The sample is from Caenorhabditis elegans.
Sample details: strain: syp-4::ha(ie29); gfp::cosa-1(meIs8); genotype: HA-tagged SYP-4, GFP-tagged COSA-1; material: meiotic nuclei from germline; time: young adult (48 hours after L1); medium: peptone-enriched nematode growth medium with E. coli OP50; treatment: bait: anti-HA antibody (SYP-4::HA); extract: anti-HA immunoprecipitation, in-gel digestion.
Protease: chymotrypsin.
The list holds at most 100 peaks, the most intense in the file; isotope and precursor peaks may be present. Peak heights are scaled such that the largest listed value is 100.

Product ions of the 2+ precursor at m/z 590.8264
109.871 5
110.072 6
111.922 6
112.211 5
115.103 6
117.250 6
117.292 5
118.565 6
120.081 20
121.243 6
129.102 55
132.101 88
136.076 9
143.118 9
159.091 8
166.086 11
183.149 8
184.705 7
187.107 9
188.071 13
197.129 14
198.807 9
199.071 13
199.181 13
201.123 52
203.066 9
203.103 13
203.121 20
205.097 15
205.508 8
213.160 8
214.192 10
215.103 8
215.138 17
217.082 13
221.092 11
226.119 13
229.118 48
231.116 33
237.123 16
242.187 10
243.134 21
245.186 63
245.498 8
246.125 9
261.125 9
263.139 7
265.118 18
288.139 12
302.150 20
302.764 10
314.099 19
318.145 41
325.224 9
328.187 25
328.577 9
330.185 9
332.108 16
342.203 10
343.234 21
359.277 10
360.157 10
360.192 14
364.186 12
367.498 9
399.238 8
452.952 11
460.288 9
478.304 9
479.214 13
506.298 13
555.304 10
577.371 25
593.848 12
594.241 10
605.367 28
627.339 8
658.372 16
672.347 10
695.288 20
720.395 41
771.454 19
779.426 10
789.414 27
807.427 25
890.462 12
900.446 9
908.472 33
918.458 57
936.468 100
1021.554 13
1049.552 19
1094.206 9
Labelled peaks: 132.101 = y1 +L, 245.186 = y2 +L, 242.187 = b2 +KI, 343.234 = b3 +T, 506.298 = b4 +Y, 605.367 = b5 +V, 720.395 = b6 +D, 807.427 = b7 +S, 936.468 = b8 +E, 1049.552 = b9 +L, 325.224 = b3-H2O, 789.414 = b7-H2O, 918.458 = b8-H2O, 214.192 = a2, 478.304 = a4, 577.371 = a5, 779.426 = a7, 908.472 = a8, 1021.554 = a9, 314.099 = int. DSE-H2O, 332.108 = int. DSE, 364.186 = int. TYV, 479.214 = int. TYVD, 136.076 = Y immonium
Proposed sequence: KITYVDSELL, probability 99%
Theoretical neutral mass: 1179.6387 Da; Precursor error: -0.4 ppm; Intensity explained: 42%; Bonds covered: 8 of 9; Protein match: CTP synthase (ctps-1, A0A8S4QD99); Species: Caenorhabditis elegans; Observed mass: 1179.638 Da; Order not shown by the fragments: K1-I2